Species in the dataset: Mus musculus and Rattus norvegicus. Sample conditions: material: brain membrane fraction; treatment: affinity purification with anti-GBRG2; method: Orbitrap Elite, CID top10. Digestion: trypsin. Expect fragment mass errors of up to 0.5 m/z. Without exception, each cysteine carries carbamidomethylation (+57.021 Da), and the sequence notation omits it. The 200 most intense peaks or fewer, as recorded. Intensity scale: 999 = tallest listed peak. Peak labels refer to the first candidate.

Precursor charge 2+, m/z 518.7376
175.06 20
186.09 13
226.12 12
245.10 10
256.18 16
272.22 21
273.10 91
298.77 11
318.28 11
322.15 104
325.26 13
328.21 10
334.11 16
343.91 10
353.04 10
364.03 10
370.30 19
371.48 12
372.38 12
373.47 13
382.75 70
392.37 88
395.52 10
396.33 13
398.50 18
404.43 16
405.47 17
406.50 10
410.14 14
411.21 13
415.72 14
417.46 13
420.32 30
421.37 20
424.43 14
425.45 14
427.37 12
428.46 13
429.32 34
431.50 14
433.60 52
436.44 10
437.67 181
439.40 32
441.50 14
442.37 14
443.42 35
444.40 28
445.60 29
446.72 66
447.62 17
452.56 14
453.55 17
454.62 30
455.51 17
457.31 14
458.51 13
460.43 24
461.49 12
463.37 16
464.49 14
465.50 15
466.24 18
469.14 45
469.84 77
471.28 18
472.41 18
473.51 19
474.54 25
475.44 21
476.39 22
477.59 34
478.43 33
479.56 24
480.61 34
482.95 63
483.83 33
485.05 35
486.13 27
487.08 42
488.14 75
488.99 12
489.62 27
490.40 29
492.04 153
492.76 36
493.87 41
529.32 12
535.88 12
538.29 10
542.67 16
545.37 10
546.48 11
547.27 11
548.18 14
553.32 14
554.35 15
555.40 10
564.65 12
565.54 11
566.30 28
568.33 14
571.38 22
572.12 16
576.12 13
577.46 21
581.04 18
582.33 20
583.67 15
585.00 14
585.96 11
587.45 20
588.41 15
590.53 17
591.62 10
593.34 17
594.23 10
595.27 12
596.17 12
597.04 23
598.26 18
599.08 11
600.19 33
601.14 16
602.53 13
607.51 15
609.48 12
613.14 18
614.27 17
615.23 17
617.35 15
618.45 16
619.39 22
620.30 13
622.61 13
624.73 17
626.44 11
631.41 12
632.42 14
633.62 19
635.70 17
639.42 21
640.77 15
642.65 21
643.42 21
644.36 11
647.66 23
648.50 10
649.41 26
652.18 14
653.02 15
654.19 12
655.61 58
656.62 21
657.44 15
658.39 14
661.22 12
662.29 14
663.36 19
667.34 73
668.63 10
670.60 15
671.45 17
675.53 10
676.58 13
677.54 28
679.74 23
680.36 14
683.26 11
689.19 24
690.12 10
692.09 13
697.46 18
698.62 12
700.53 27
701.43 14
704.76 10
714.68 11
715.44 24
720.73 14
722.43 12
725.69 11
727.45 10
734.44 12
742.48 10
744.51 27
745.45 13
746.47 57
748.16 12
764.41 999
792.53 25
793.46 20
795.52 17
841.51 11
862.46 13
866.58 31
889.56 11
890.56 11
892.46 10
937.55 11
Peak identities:
175.06: y1 +R
322.15: y2 +F
566.30: y4 +ED
667.34: y5 +T
764.41: y6 +P
273.10: b3 +SGQ
600.19: b6 +PTE
715.44: b7 +D
437.67: y7-H2O^2
582.33: b6-H2O
601.14: b6 13C
Candidate: SGQPTEDFR
Probability correct: 99%
Alternative assignments: nothing close
Modified residues: none
Molecular formula: C43H65N13O17
Calculated mass: 1035.4621 Da
Precursor neutral mass: 1035.461 Da
Order not shown by the fragments: S1-Q3